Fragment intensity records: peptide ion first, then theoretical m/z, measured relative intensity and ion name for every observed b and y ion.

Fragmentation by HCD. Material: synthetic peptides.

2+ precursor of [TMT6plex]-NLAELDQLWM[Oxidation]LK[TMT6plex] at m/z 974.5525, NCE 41
344.213 100 "b1"
376.276 56 "y1"
457.297 64 "b2"
489.360 37 "y2"
528.334 58 "b3"
636.395 3 "y3"
657.377 84 "b4"
770.461 24 "b5"
822.474 3 "y4"
885.488 86 "b6"
935.559 1 "y5"
1013.547 54 "b7"
1126.631 25 "b8"
1312.710 4 "b9"

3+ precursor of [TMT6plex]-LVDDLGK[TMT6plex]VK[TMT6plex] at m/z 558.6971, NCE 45
343.254 80 "b1"
376.276 71 "y1"
416.805 5 "y3^2"
442.323 29 "b2"
445.315 11 "y4^2"
475.344 44 "y2"
501.857 39 "y5^2"
557.350 61 "b3"
559.371 23 "y6^2"
600.374 18 "b7^2"
616.884 8 "y7^2"
649.908 2 "b8^2"
666.419 13 "y8^2"
672.377 100 "b4"
785.461 16 "b5"
832.602 3 "y3"
842.482 16 "b6"
889.624 11 "y4"
1002.708 5 "y5"
1117.734 4 "y6"
1232.761 5 "y7"
1331.830 3 "y8"

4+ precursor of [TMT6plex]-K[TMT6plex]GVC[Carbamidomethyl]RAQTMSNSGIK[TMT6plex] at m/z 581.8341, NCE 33
245.184 3 "y2^2"
294.218 6 "b1^2"
353.888 3 "b5^3"
372.263 6 "b3^2"
376.276 100 "y1"
453.936 6 "b8^3"
483.268 3 "y7^2"
489.360 33 "y2"
497.616 22 "b9^3"
526.627 28 "b10^3"
546.381 67 "y3"
564.641 56 "b11^3"
565.847 6 "b6^2"
593.652 56 "b12^3"
612.659 47 "b13^3"
629.876 6 "b7^2"
633.413 36 "y4"
650.354 11 "b14^3"
680.400 8 "b8^2"
745.920 14 "b9^2"
747.456 17 "y5"
789.436 14 "b10^2"
834.488 11 "y6"
846.458 19 "b11^2"
889.974 6 "b12^2"
918.485 31 "b13^2"
975.027 6 "b14^2"

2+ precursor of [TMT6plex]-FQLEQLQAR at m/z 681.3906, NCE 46
175.119 64 "y1"
246.156 15 "y2"
374.215 10 "y3"
377.239 54 "b1"
487.299 9 "y4"
505.297 100 "b2"
615.357 21 "y5"
618.381 49 "b3"
744.400 8 "y6"
747.424 62 "b4"
857.484 9 "y7"
875.482 30 "b5"
985.543 7 "y8"
988.567 3 "b6"

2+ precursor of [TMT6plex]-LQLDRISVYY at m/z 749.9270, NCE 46
182.081 12 "y1"
343.254 55 "b1"
345.145 16 "y2"
428.266 22 "b5^2"
471.313 100 "b2"
528.324 6 "b7^2"
584.397 37 "b3"
699.424 83 "b4"
800.430 39 "y6"
855.525 4 "b5"
915.457 5 "y7"
968.609 7 "b6"
1028.541 6 "y8"
1055.641 4 "b7"
1156.600 5 "y9"

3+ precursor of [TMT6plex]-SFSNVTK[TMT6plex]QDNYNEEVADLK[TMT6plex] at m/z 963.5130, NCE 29
317.202 17 "b1"
376.276 59 "y1"
464.271 14 "b2"
489.360 100 "y2"
604.387 21 "y3"
611.863 21 "b7^2"
665.346 17 "b4"
675.424 45 "y4"
675.893 17 "b8^2"
733.406 97 "b9^2"
764.414 21 "b5"
774.492 21 "y5"
790.428 31 "b10^2"
865.462 14 "b6"
871.959 21 "b11^2"
903.535 17 "y6"
928.981 14 "b12^2"
993.502 28 "b13^2"
1032.578 10 "y7"
1058.023 38 "b14^2"
1063.062 10 "y14^2"
1112.597 10 "y15^2"
1143.076 14 "b16^2"
1146.620 24 "y8"
1169.618 10 "y16^2"
1200.590 59 "b17^2"
1213.134 10 "y17^2"
1309.684 14 "y9"
1423.727 34 "y10"

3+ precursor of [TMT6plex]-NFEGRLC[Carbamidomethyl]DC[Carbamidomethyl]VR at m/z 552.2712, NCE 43
175.119 96 "y1"
274.187 13 "y2"
344.213 65 "b1"
417.227 13 "b5^2"
434.218 90 "y3"
473.769 3 "b6^2"
491.282 57 "b2"
518.245 35 "y8^2"
549.245 28 "y4"
553.784 10 "b7^2"
611.298 100 "b8^2"
620.324 50 "b3"
656.300 9 "y10^2"
691.313 8 "b9^2"
709.276 53 "y5"
740.847 8 "b10^2"
822.360 32 "y6"

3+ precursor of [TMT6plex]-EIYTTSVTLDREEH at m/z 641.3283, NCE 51
156.077 32 "y1"
285.119 3 "y2"
359.213 100 "b1"
414.162 2 "y3"
472.297 71 "b2"
570.263 3 "y4"
635.360 25 "b3"
685.290 2 "y5"
736.408 6 "b4"
798.374 2 "y6"
819.433 3 "b12^2"
837.456 1 "b5"
899.422 2 "y7"